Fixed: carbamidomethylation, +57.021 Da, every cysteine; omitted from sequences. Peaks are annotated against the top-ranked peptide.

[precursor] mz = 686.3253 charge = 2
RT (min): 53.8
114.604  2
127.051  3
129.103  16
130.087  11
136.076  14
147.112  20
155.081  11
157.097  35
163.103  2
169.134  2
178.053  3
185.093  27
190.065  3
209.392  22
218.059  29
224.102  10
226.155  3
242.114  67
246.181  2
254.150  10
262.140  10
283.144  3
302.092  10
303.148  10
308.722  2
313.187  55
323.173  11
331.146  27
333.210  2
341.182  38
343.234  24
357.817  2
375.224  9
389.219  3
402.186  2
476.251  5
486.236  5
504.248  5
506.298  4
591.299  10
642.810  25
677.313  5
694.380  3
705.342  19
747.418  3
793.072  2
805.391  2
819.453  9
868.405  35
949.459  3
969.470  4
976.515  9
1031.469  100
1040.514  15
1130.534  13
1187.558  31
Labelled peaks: 129.103 y1-H2O+, 130.087 y1-NH3+, 136.076 Imm-Y, 147.112 y1+, 155.081 PG internal, 157.097 a2+, 185.093 b2+, 224.102 b3-H2O+, 242.114 b3+, 254.150 PGV internal, 262.140 y2+, 313.187 a4+, 323.173 b4-H2O+, 341.182 b4+, 375.224 y3+, 476.251 a5+, 486.236 b5-H2O+, 504.248 b5+, 591.299 y5+, 642.810 y11++, 705.342 y6+, 868.405 y7+, 1031.469 y8+, 1130.534 y9+, 1187.558 y10+
Possible sequences:
1. SPGVYYNSELDK (99%)
Modified residues: none
Molecular formula: C61H90N14O22
Monoisotopic mass: 1370.6354 Da
Error: +0.5 ppm
Intensity explained: 73%
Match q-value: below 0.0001
Stretches of unproven order: S8-E9

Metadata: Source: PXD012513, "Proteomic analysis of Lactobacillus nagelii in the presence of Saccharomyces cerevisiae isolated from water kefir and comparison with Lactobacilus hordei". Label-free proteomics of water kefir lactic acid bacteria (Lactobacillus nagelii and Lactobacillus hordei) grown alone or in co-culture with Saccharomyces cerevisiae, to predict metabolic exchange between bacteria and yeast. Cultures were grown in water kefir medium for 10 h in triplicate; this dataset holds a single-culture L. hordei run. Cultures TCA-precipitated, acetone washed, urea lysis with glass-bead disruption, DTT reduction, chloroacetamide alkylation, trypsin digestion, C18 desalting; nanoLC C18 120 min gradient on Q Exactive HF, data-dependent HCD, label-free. Sample details: organism: Liquorilactobacillus hordei; strain: TMW 1.1822; material: whole culture cells; treatment: none (single culture); time: 10 hour; medium: water kefir medium. Digestion of the proteins employed trypsin. For these measurements the instrument was Q Exactive HF and fragmentation was done by HCD.